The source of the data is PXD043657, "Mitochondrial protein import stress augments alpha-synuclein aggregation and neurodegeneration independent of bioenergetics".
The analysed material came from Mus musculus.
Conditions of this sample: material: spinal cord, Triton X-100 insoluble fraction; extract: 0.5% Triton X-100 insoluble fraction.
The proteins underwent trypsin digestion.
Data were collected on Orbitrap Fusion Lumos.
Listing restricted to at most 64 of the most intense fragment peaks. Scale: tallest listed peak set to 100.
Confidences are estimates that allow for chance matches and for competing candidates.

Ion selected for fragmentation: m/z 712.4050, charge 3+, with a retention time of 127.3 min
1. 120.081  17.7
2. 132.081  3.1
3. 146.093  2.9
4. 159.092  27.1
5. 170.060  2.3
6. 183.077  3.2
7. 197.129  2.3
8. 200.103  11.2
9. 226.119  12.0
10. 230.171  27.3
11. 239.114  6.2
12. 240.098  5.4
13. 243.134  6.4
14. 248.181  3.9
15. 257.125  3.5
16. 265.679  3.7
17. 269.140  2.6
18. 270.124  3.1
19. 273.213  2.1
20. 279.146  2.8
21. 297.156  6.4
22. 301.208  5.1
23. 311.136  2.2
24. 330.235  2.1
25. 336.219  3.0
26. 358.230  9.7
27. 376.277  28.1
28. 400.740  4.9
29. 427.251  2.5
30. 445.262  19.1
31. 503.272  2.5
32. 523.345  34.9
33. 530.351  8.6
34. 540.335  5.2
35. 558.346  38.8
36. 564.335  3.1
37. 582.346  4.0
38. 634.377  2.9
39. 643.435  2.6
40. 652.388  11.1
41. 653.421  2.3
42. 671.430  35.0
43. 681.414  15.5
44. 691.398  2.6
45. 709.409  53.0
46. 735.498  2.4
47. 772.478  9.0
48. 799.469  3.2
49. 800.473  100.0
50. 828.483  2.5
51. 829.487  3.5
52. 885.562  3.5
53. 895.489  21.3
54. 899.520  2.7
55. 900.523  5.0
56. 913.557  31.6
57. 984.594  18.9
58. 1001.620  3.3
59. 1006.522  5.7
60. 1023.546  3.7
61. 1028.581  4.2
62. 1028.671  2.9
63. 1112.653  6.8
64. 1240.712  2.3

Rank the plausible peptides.
* [TMT6plex]-QSILELAQQWGEFK[TMT6plex] (confidence 99%)

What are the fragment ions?
- 376.277: y1
- 523.345: y2
- 652.388: y3
- 709.409: y4
- 895.489: y5
- 1023.546: y6
- 358.230: b1
- 445.262: b2
- 558.346: b3
- 671.430: b4
- 800.473: b5
- 913.557: b6
- 984.594: b7
- 1112.653: b8
- 1240.712: b9
- 634.377: y3-H2O
- 691.398: y4-H2O
- 1006.522: y6-NH3
- 503.272: y6-H2O++
- 427.251: b2-H2O
- 540.335: b3-H2O
- 653.421: b4-H2O
- 330.235: a1
- 530.351: a3
- 643.435: a4
- 772.478: a5
- 885.562: a6
- 200.103: int. AQ
- 243.134: int. LE
- 257.125: int. QQ
- 120.081: imm(F)
- 159.092: imm(W)
- 230.171: intact tag

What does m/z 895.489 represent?
Identity of m/z 895.489: y5 - the last 5 residues (WGEFK), charge 1+.

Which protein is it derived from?
Branched-chain-amino-acid aminotransferase, cytosolic (Bcat1, P24288), residues 292 to 305.

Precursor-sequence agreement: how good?
Error in ppm: +4.8 (calculated m/z 712.4016).